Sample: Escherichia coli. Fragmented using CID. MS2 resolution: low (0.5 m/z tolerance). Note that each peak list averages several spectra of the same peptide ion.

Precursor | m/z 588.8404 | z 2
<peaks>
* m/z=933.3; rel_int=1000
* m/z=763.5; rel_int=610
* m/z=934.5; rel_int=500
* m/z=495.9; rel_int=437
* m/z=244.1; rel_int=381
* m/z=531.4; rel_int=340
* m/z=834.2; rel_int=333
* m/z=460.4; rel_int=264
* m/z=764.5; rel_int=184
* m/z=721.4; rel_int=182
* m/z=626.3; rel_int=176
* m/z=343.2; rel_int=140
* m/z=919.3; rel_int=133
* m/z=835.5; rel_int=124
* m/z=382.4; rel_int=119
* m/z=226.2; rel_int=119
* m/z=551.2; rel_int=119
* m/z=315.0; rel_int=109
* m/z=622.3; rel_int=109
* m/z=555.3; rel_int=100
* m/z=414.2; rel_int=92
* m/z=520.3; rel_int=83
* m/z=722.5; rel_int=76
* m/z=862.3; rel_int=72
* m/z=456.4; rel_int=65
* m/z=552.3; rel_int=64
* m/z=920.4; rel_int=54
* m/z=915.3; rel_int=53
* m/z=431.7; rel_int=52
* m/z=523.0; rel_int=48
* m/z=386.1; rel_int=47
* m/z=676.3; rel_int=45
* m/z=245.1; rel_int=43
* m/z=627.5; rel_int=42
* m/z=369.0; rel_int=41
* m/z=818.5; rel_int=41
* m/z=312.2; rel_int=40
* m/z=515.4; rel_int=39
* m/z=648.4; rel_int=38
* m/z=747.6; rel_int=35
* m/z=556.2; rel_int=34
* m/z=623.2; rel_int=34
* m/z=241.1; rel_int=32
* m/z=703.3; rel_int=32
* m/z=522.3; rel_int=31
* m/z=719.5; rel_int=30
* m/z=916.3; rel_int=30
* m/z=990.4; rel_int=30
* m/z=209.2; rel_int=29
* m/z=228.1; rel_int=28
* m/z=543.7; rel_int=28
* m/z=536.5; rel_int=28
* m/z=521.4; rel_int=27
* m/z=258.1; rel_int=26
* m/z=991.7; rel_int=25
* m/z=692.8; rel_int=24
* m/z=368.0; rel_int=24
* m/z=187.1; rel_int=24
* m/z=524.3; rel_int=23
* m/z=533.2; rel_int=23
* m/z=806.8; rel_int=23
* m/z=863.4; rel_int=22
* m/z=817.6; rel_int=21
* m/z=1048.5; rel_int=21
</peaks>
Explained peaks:
187.1	b2
226.2	y2-H2O
244.1	y2
258.1	b3
315.0	b4
343.2	y3
382.4	y7^2
386.1	a5
414.2	b5
456.4	y4
460.4	y9^2
495.9	y10^2
531.4	y11^2
533.2	b6-H2O
551.2	b6
555.3	y5
556.2	y5 M+1
622.3	b7
623.2	b7 M+1
626.3	y6
703.3	b8-H2O
721.4	b8
722.5	b8 M+1
763.5	y7
764.5	y7 M+1
834.2	b9
915.3	b10-H2O
916.3	b10-H2O M+1
919.3	y9
920.4	y9 M+1
933.3	b10
990.4	y10
Suggested sequence: DAAGVHAVIVPK - 99%
Modifications: none
Protein: 23S rRNA (guanosine-2'-O-)-methyltransferase RlmB (rlmB, P63177)
Taxon: Escherichia coli
Residues the ladder does not order: P11-K12